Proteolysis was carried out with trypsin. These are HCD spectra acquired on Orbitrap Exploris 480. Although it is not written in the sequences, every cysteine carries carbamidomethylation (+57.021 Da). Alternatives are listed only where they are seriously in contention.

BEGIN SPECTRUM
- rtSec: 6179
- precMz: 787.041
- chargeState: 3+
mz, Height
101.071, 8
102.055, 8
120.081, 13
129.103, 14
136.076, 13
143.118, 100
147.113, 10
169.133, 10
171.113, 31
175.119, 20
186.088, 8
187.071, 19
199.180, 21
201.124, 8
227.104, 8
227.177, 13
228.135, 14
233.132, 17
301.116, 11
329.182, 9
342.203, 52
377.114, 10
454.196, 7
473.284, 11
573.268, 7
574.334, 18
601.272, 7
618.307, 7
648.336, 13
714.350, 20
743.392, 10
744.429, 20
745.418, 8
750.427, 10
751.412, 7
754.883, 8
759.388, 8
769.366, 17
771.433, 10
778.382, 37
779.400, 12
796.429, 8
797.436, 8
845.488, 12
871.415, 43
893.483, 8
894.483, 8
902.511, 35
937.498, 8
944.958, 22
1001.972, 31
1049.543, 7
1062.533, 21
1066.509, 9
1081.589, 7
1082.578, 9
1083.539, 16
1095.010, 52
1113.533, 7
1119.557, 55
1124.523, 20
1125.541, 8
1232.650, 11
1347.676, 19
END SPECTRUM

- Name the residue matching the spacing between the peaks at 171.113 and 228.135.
  The spacing of 57.022 matches glycine (G), whose residue mass is 57.021.

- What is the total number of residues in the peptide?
  20 residues long.

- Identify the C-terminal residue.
  It is arginine (R).

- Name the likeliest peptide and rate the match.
  GIGENFWQFRPYSEGESLSR (very strong)

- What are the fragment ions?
  y1 (175.119), y6 (648.336), y10 (1124.523), y12++ (714.350), y13++ (778.382), y14++ (871.415), y15++ (944.958), y16++ (1001.972), y17++ (1066.509), y18++ (1095.010), b2 (171.113), b3 (228.135), b10++ (618.307), y13-H2O++ (769.366), b5-NH3 (454.196), b6-NH3 (601.272), a2 (143.118), int. GE (187.071), int. SL (201.124), int. GEN (301.116), imm Q (101.071), imm E (102.055), imm F (120.081), imm Y (136.076)
Likely interfering peptide: LLDLGCGTGLTGGALR [z=2] - b2 (227.177), b3 (342.203), y5 (473.284), y6 (574.334), y9 (845.488), y10 (902.511), y11 (1062.533), y12 (1119.557), y13 (1232.650), y14 (1347.676)